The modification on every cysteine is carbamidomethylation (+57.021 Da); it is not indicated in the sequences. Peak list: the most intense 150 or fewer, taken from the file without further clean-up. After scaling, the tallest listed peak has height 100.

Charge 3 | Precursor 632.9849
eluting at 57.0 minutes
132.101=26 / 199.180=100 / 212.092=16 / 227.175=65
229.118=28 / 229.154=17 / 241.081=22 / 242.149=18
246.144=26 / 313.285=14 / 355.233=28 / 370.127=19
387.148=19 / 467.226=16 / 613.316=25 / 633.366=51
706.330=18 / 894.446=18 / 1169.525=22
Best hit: LLQEEMEATLHDIQNI
Confidence: high, 90%
Mods: none | Elemental formula: C81H133N21O29S | Calculated mass: 1895.9299 Da | Matched intensity: 64% | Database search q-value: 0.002 | Species: Nezara viridula | Precursor neutral mass: 1895.933 Da | Order taken from the database: M6-Q14
Ions assigned: 132.101 (y1) | 199.180 (a2) | 227.175 (b2) | 229.118 (y2-NH3) | 242.149 (int LQ) | 246.144 (y2) | 355.233 (b3) | 387.148 (int QEE) | 467.226 (int TLHD) | 613.316 (b5)

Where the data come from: Source organism: Nezara viridula. Experimental condition: material: salivary glands; sex and stage: mature female; extract: soluble protein extract, trypsin digest. The peptides come from proteins digested with trypsin. The instrument used was Q Exactive Plus.